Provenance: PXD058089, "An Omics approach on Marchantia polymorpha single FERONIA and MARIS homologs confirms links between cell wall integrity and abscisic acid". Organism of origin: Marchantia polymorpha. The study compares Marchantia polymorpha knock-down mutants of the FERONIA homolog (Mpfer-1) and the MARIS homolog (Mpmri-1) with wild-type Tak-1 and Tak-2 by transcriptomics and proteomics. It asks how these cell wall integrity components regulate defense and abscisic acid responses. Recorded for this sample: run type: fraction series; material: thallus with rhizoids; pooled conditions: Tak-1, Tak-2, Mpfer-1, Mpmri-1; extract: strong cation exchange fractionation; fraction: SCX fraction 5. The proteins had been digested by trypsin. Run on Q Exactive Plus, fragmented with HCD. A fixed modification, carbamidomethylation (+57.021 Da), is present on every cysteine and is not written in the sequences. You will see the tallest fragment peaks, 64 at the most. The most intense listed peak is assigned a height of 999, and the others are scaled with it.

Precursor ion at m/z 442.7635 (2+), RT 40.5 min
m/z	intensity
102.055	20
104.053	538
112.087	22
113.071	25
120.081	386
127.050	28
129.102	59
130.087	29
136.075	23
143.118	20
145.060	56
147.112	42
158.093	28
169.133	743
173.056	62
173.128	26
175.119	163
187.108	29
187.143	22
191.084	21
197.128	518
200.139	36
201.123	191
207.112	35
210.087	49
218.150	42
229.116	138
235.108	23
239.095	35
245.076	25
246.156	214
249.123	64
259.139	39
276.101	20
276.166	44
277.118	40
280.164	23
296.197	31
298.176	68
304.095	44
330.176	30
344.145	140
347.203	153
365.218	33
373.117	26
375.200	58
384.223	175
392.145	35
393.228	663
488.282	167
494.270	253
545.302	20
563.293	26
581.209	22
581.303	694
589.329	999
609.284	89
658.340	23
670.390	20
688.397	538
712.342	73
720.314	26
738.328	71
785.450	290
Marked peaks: {"y1 +R": 175.12, "y2 +A": 246.16, "y3 +E": 375.20, "y4 +L": 488.28, "y5 +T": 589.33, "y6 +V": 688.40, "y7 +P": 785.45, "y7^2+": 393.23, "b2 +VP": 197.13, "b3 +V": 296.20, "y1-17": 158.09, "y6-18": 670.39, "y7-18^2+": 384.22, "a2": 169.13, "internal VT-28": 173.13, "internal VT": 201.12, "internal PVT-18": 280.16, "internal PVT": 298.18, "immonium E": 102.06, "immonium R-17": 112.09}
Match: VPVTLEAR
Match probability: 99%
Modifications: none
Formula: C39H69N11O12
Bond coverage: 7 of 7
Measured neutral mass: 883.512 Da
Order taken from the database: none
Likely co-fragmented peptide: FEDEFAK, charge 2, m/z 443.20; its peaks: y1 147.11, y2 218.15, b2 277.12, y3 365.22, b3 392.15, y5 609.28, y6 738.33